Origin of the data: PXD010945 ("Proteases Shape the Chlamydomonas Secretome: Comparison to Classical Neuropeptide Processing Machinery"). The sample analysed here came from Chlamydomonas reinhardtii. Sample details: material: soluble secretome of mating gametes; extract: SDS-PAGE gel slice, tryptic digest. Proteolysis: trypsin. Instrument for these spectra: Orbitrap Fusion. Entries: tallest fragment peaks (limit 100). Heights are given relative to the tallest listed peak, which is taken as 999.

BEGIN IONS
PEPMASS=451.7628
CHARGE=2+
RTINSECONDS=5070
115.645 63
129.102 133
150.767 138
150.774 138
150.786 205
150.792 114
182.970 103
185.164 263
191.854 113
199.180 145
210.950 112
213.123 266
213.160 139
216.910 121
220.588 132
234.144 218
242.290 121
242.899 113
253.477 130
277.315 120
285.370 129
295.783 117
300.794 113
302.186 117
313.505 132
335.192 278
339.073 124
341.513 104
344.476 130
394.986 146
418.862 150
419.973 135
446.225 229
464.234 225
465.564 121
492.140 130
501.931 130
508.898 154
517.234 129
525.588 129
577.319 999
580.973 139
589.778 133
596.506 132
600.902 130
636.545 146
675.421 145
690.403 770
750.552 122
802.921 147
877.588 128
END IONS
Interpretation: [Acetyl]-AVLLETSK
Reliability: 99%
Formula: C40H71N9O14
Monoisotopic mass: 901.5120 Da
Intensity explained: 35%
Protein match: Peptidyl-prolyl cis-trans isomerase (CHLRE_11g479850v5, A0A2K3D8L7)
Protein's organism: Chlamydomonas reinhardtii
Measured neutral mass: 901.511 Da
Order not fixed by the main ion series: A1-V2, S7-K8
Peaks accounted for:
234.144  y_2
335.192  y_3
464.234  y_4
577.319  y_5
690.403  y_6
213.123  b_2
129.102  y_1-H2O
446.225  y_4-H2O